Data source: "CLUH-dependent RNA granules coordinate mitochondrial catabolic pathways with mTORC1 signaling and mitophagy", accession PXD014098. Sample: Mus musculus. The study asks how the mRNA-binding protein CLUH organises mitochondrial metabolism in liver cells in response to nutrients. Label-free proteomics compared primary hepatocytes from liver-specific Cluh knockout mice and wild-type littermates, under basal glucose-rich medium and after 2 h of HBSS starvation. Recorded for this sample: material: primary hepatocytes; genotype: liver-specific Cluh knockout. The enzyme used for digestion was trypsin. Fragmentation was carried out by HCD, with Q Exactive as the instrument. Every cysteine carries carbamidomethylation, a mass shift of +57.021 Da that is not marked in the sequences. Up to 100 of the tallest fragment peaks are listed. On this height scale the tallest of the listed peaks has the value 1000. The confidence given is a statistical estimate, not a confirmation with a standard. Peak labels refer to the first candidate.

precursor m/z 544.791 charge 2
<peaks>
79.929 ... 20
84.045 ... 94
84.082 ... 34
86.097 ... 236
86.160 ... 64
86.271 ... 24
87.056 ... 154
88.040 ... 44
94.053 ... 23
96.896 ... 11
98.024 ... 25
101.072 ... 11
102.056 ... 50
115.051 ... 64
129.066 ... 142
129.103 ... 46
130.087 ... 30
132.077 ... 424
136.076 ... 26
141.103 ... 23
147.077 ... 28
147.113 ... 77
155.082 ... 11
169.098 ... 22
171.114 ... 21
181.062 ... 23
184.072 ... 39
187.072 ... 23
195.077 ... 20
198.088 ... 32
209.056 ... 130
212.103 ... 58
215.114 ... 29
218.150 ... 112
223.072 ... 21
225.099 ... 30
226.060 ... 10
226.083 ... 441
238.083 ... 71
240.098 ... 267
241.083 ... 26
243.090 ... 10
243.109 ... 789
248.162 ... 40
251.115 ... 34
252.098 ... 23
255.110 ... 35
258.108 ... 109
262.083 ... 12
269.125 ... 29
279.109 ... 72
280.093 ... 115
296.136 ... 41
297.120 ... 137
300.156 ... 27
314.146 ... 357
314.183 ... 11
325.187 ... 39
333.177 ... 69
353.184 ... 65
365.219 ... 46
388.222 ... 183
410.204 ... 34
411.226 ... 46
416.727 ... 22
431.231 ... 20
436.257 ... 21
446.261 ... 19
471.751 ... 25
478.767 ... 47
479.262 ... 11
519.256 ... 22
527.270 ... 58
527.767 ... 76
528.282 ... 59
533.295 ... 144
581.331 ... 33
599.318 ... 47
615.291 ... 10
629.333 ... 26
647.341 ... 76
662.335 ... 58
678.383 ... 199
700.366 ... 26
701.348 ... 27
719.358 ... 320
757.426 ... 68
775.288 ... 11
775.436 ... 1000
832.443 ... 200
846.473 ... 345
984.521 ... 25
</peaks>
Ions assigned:
mz,ion
147.11,y(1) +K
248.16,y(2) +T
411.23,y(3) +Y
581.33,y(5) +GL
678.38,y(6) +P
775.44,y(7) +P
388.22,y(7)++
846.47,y(8) +A
243.11,b(2) +NQ
314.15,b(3) +A
129.10,y(1)-H2O
130.09,y(1)-NH3
757.43,y(7)-H2O
478.77,y(9)-H2O++
225.10,b(2)-H2O
226.08,b(2)-NH3
296.14,b(3)-H2O
297.12,b(3)-NH3
87.06,a(1)
215.11,a(2)
141.10,internal-AP-CO
155.08,internal-PG
169.10,internal-AP
171.11,internal-GL
365.22,internal-PPGL
431.23,internal-PGLY
528.28,internal-PPGLY
629.33,internal-PPGLYT
84.05,immonium Q-NH3
84.08,immonium K-NH3
86.10,immonium L/I
101.07,immonium Q
136.08,immonium Y
Suggested sequence: NQAPPGLYTK (99%)
Elemental formula: C49H77N13O15 | Calculated mass: 1087.5662 Da | Explained intensity: 57% | Bond coverage: 7 of 9 | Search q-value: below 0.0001 | Protein match: Argininosuccinate synthase (Ass1, P16460) | Taxon: Mus musculus | Precursor neutral mass: 1087.567 Da
Probably co-isolated: EQLGESIDAK, charge 2, m/z 545.28; its peaks: y(2) 218.15, b(2) 258.11, y(3) 333.18, y(4) 446.26, y(5) 533.30, y(6) 662.34, y(7) 719.36, y(8) 832.44